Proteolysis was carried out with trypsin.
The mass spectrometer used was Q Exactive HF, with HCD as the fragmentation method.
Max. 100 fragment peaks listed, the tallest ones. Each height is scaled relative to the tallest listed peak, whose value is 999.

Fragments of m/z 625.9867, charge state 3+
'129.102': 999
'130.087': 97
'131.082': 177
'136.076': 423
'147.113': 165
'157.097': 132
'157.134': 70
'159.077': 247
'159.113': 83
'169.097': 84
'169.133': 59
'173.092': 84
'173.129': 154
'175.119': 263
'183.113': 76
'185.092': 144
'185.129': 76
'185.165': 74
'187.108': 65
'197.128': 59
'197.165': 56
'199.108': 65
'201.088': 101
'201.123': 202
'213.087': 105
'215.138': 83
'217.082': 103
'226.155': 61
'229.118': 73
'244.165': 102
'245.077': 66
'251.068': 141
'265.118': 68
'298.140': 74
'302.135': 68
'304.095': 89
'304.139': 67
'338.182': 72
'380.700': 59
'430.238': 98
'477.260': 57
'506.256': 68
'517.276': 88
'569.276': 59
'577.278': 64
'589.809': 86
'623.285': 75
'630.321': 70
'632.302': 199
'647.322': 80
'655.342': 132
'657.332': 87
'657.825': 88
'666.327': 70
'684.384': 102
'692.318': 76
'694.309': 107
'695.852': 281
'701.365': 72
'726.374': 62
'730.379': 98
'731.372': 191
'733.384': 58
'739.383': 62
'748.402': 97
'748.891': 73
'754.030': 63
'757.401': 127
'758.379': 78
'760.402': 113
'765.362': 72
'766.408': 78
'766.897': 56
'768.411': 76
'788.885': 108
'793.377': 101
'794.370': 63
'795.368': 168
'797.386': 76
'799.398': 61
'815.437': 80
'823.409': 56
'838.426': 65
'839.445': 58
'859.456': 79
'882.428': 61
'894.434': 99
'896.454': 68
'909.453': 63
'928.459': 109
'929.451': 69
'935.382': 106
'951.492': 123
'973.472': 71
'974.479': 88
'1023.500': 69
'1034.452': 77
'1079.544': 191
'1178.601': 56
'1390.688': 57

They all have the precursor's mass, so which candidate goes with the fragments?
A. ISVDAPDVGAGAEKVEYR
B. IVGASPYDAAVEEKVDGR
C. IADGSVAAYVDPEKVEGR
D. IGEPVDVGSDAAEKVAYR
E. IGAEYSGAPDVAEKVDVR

It is A, ISVDAPDVGAGAEKVEYR.

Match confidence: very high, 99%
Fragment assignments:
ion	m/z
imm Y	136.08
a2	173.13
y1	175.12
b2-H2O	183.11
b2	201.12
SVD internal	302.14
y2	338.18
y11++	589.81
y12++	647.32
y13++	695.85
y14++	731.37
y15++	788.89
y16++	838.43
y8	951.49
y10	1079.54
y11	1178.60
y13	1390.69